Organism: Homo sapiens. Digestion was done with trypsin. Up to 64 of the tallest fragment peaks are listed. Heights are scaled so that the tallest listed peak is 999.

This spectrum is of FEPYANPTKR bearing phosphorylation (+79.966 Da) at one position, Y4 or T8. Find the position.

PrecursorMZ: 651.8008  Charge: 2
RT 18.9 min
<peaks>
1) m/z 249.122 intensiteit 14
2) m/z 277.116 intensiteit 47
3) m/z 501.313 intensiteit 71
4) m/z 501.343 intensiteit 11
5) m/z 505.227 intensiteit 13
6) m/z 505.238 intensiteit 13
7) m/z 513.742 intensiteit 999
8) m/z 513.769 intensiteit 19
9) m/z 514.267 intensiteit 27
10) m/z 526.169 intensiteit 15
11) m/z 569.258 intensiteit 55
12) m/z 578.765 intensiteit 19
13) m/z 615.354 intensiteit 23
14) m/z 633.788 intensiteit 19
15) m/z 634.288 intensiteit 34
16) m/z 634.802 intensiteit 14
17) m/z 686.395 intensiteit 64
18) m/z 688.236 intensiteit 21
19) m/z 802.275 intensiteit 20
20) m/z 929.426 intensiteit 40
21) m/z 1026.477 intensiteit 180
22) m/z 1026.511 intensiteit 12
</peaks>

It is on Y4, making the peptide FEPY[Phospho]ANPTKR. The modification must be on Y4, not on T8, to fit y4 at 501.313, y5 at 615.354 and y6 at 686.395.

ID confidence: 0.99
Fragment ions: 501.313 y4, 615.354 y5 +N, 686.395 y6 +A, 929.426 y7 +Y[Phospho], 1026.477 y8 +P, 513.742 y8^2+, 277.116 b2 +FE, 688.236 b5 +PY[Phospho]A, 802.275 b6 +N, 505.227 y8-NH3^2+, 569.258 y9-H2O^2+, 249.122 a2, 526.169 internal-PY[Phospho]AN